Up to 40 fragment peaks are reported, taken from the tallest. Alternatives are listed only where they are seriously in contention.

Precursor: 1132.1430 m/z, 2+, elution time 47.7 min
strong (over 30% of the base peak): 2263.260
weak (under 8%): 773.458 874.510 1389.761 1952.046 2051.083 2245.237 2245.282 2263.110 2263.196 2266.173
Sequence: VLVISNFTTGVGVSSLKVDEAK, probability 60%
Interpreted peaks:
- 2263.260: precursor
- 1952.046: y19
- 1389.761: y14
- 874.510: b8
- 773.458: b7
- 2051.083: y20

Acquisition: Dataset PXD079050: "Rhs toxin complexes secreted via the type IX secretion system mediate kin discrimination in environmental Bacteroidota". Material from Chryseobacterium nematophagum was analysed. Conditions of this sample: material: culture supernatant (secreted proteins); genotype: wild type; time: overnight culture; extract: TCA precipitation. The protease used was trypsin. The spectra were recorded on timsTOF HT.